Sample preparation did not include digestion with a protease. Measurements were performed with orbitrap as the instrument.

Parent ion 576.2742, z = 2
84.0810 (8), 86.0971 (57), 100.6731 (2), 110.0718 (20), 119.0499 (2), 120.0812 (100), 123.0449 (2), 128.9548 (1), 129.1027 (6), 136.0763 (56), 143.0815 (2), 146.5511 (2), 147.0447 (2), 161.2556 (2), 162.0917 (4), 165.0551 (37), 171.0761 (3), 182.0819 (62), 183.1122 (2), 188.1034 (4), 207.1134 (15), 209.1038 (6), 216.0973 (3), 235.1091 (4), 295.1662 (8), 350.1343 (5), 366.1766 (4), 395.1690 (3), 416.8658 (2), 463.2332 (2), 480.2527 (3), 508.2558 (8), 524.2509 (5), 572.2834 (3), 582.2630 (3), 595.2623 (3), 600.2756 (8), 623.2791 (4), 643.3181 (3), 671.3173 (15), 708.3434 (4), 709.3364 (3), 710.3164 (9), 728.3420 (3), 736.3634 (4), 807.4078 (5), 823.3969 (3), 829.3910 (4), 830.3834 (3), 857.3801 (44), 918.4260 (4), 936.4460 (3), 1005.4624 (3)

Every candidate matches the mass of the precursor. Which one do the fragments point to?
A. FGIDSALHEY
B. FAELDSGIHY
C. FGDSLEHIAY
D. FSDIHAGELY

Answer: D

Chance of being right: 99%
Identified fragments: {"imm L/I": 86.0971, "imm H": 110.0718, "imm F": 120.0812, "imm Y": 136.0763, "y1": 182.0819, "a2": 207.1134, "int HA": 209.1038, "b2": 235.1091, "y2": 295.1662, "b3": 350.1343, "int DIH": 366.1766, "int HAGE": 395.1690, "a5": 572.2834, "b5-H2O": 582.2630, "b5": 600.2756, "a6": 643.3181, "b6": 671.3173, "b7": 728.3420, "a8": 829.3910, "b8": 857.3801}